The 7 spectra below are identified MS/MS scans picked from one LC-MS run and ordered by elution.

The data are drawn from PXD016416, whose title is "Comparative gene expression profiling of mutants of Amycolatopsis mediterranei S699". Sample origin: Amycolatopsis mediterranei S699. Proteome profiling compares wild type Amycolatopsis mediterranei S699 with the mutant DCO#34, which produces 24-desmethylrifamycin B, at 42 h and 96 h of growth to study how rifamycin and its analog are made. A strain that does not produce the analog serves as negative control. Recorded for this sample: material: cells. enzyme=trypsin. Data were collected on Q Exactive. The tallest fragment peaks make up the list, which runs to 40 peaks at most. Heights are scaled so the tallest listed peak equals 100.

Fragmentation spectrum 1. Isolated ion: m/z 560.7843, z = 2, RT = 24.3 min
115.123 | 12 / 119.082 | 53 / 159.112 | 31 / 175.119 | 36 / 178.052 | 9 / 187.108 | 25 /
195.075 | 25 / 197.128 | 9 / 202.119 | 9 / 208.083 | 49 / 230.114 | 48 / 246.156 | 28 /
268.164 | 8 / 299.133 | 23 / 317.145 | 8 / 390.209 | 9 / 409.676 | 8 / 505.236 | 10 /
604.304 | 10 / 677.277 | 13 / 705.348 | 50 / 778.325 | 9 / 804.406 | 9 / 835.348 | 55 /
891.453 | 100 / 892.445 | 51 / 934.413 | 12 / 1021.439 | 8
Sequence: TQSVTSQVDR [99%]
Error: +1.8 ppm
Protein's organism: Amycolatopsis mediterranei
Explained peaks:
159.112 internal-SV-CO
175.119 y(1)
187.108 internal-SV
202.119 a(2)
230.114 b(2)
299.133 b(3)-H2O
317.145 b(3)
705.348 y(6)
891.453 y(8)

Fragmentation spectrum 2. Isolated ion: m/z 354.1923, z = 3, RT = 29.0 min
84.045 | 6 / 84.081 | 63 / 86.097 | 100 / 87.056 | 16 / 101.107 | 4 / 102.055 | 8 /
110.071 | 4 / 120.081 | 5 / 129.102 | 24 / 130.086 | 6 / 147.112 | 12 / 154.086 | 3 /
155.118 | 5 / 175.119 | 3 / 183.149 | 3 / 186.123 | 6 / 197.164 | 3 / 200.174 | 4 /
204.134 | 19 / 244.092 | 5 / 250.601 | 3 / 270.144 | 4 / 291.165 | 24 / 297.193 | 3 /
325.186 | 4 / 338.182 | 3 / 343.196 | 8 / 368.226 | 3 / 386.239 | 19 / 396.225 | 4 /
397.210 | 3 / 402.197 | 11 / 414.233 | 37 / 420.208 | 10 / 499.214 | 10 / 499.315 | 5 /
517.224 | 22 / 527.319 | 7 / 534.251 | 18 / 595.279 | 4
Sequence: KVDALNESGK [99%]
Error: -0.9 ppm
Protein's organism: Amycolatopsis mediterranei
Explained peaks:
84.045 Imm-E-H2O
84.081 Imm-K-NH3
86.097 Imm-L/I
87.056 Imm-N
101.107 a(1)
102.055 Imm-E
129.102 y(1)-H2O
130.086 y(1)-NH3
147.112 y(1)
186.123 y(2)-H2O
200.174 a(2)
204.134 y(2)
244.092 internal-NE
291.165 y(3)
325.186 b(3)-H2O
343.196 b(3)
386.239 a(4)
396.225 b(4)-H2O
397.210 b(4)-NH3
402.197 y(4)-H2O
414.233 b(4)
420.208 y(4)
517.224 y(5)-NH3
527.319 b(5)
534.251 y(5)

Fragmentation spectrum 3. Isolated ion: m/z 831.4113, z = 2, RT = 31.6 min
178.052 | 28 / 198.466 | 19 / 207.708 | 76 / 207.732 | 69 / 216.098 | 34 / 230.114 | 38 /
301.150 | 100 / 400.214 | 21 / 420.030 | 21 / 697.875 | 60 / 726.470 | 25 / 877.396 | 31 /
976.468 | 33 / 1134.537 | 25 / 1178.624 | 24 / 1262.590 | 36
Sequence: TQAVQSAVSDAQTAER [90%]
Error: +3.9 ppm
Protein's organism: Amycolatopsis mediterranei
Explained peaks:
216.098 internal-QS
230.114 b(2)
301.150 b(3)
400.214 b(4)
877.396 y(8)
976.468 y(9)
1134.537 y(11)
1262.590 y(12)

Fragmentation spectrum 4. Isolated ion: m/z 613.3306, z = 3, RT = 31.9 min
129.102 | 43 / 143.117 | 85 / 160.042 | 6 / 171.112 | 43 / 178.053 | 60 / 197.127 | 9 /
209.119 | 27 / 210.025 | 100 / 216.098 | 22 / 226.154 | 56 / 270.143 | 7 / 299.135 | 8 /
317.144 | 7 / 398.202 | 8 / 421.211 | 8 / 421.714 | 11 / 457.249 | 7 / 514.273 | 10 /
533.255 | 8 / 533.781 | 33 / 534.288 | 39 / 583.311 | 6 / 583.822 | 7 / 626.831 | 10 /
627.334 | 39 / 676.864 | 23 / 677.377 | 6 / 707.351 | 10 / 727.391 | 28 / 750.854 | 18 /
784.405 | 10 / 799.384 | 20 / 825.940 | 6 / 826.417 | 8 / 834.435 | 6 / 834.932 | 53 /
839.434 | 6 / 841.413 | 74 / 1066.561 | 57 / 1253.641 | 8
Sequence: AVTNTVSVPKPTEGPAGGR [90%]
Error: +0.3 ppm
Protein's organism: Amycolatopsis mediterranei
Explained peaks:
143.117 a(2)
171.112 b(2)
299.135 internal-TNT-H2O
317.144 internal-TNT
421.211 y(9)++
457.249 y(5)
514.273 y(6)
533.781 y(11)++
583.311 y(12)++
626.831 y(13)++
834.435 y(17)++
841.413 y(9)
1066.561 y(11)

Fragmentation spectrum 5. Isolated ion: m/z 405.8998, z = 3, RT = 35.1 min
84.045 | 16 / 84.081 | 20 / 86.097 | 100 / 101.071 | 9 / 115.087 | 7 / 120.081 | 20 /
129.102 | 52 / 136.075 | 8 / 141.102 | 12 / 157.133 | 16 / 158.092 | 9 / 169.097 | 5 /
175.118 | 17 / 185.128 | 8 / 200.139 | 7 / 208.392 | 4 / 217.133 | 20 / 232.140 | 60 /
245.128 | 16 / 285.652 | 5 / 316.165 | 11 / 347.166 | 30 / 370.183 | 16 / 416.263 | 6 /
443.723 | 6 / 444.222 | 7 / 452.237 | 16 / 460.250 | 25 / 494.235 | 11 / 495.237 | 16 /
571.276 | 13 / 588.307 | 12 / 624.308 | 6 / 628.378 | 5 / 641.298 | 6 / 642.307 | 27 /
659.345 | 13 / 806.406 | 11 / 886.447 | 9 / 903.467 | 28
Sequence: LAKPFAQLDGR [99%]
Error: +0.3 ppm
Protein's organism: Amycolatopsis mediterranei
Explained peaks:
84.045 Imm-Q-NH3
84.081 Imm-K-NH3
86.097 Imm-L/I
101.071 Imm-Q
120.081 Imm-F
157.133 a(2)
158.092 y(1)-NH3
175.118 y(1)
185.128 b(2)
200.139 internal-AK
217.133 internal-PF-CO
232.140 y(2)
245.128 internal-PF
285.652 y(5)-H2O++
316.165 internal-PFA
347.166 y(3)
443.723 y(8)-NH3++
444.222 internal-PFAQ
452.237 y(8)++
460.250 y(4)
588.307 y(5)
628.378 b(6)
659.345 y(6)
806.406 y(7)
886.447 y(8)-NH3
903.467 y(8)

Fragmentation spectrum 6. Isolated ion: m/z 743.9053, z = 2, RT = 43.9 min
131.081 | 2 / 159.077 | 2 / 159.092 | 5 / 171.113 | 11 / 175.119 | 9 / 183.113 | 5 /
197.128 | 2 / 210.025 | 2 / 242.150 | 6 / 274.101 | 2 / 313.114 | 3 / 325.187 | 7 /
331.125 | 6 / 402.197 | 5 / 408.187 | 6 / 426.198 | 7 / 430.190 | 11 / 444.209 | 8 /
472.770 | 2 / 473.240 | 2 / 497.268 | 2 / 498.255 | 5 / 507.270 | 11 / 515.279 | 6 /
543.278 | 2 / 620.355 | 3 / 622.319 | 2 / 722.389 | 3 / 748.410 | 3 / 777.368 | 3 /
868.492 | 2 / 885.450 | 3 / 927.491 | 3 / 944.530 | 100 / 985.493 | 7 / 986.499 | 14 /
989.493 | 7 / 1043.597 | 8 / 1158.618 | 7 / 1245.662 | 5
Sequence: IGASDVPVQIGFQR [99%]
Error: +1.4 ppm
Protein's organism: Amycolatopsis mediterranei
Explained peaks:
131.081 internal-AS-CO
159.077 internal-AS
171.113 b(2)
175.119 y(1)
197.128 internal-VP
242.150 b(3)
274.101 internal-ASD
325.187 internal-PVQ
331.125 internal-GASD
426.198 b(5)-H2O
444.209 b(5)
472.770 y(8)++
507.270 y(4)
515.279 a(6)
543.278 b(6)
620.355 y(5)
622.319 b(7)-H2O
748.410 y(6)
944.530 y(8)
1043.597 y(9)
1158.618 y(10)
1245.662 y(11)

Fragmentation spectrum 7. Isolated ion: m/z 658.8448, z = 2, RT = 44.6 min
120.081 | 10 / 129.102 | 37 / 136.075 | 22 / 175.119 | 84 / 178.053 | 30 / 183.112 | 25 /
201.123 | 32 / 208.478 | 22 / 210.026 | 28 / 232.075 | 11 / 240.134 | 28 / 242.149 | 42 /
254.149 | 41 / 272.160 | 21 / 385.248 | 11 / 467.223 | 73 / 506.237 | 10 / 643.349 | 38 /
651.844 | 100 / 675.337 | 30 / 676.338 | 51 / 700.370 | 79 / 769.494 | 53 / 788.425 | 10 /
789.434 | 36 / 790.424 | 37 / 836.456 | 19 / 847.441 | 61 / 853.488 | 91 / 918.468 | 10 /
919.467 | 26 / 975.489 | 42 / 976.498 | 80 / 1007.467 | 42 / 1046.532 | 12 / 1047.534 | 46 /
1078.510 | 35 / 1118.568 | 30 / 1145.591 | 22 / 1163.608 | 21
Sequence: LSAAGELGLGEGSR [90%]
Error: +1.4 ppm
Protein's organism: Amycolatopsis mediterranei
Explained peaks:
175.119 y(1)
183.112 b(2)-H2O
201.123 b(2)
254.149 b(3)-H2O
272.160 b(3)
675.337 y(7)
788.425 y(8)